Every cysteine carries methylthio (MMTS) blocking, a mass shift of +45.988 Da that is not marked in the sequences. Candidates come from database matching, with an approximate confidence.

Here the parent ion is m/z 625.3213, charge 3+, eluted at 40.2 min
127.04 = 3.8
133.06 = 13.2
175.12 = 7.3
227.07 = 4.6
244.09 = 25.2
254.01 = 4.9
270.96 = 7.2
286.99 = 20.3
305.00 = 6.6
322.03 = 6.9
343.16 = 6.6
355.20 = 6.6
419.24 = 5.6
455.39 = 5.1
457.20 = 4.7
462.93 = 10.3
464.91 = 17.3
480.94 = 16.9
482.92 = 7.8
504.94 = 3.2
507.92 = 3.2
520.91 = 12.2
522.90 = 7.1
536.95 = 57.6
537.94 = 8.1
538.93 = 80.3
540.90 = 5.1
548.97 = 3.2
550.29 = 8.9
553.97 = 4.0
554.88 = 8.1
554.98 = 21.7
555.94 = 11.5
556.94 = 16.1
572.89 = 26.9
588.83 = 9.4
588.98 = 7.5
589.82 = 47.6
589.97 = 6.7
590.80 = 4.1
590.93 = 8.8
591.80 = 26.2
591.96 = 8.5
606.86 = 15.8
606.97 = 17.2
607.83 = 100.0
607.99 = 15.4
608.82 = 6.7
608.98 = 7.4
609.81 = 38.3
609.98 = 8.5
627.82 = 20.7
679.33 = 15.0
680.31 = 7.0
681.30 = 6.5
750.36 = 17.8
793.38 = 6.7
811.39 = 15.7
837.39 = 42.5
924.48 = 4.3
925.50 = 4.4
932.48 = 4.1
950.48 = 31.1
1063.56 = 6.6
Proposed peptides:
1. DQVNPGSLILSAEMMLR	very strong
PTMs: none
Calculated monoisotopic mass: 1872.9438 Da
Precursor mass error: -0.9 ppm
Bonds covered: 12 of 16
Measured neutral mass: 1872.942 Da
Order taken from the database: D1-Q2, P5-S7, M15-L16
Identified fragments:
127.04 = 3.8 = n/a
133.06 = 13.2 = n/a
175.12 = 7.3 = y1
227.07 = 4.6 = b2-NH3
244.09 = 25.2 = b2
254.01 = 4.9 = n/a
270.96 = 7.2 = n/a
286.99 = 20.3 = n/a
305.00 = 6.6 = n/a
322.03 = 6.9 = n/a
343.16 = 6.6 = b3
355.20 = 6.6 = PGSL internal
419.24 = 5.6 = y3
455.39 = 5.1 = n/a
457.20 = 4.7 = b4
462.93 = 10.3 = n/a
464.91 = 17.3 = n/a
480.94 = 16.9 = n/a
482.92 = 7.8 = n/a
504.94 = 3.2 = n/a
507.92 = 3.2 = n/a
520.91 = 12.2 = n/a
522.90 = 7.1 = n/a
536.95 = 57.6 = n/a
537.94 = 8.1 = n/a
538.93 = 80.3 = n/a
540.90 = 5.1 = n/a
548.97 = 3.2 = n/a
550.29 = 8.9 = y4
553.97 = 4.0 = n/a
554.88 = 8.1 = n/a
554.98 = 21.7 = n/a
555.94 = 11.5 = n/a
556.94 = 16.1 = n/a
572.89 = 26.9 = n/a
588.83 = 9.4 = y10²⁺
588.98 = 7.5 = n/a
589.82 = 47.6 = n/a
589.97 = 6.7 = n/a
590.80 = 4.1 = n/a
590.93 = 8.8 = n/a
591.80 = 26.2 = n/a
591.96 = 8.5 = n/a
606.86 = 15.8 = n/a
606.97 = 17.2 = n/a
607.83 = 100.0 = n/a
607.99 = 15.4 = n/a
608.82 = 6.7 = n/a
608.98 = 7.4 = n/a
609.81 = 38.3 = n/a
609.98 = 8.5 = n/a
627.82 = 20.7 = n/a
679.33 = 15.0 = y5
680.31 = 7.0 = n/a
681.30 = 6.5 = n/a
750.36 = 17.8 = y6
793.38 = 6.7 = b8-H2O
811.39 = 15.7 = b8
837.39 = 42.5 = y7
924.48 = 4.3 = b9
925.50 = 4.4 = n/a
932.48 = 4.1 = y8-H2O
950.48 = 31.1 = y8
1063.56 = 6.6 = y9

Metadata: The protease here was trypsin. Note that the data were acquired on Orbitrap Exploris 480 with HCD fragmentation.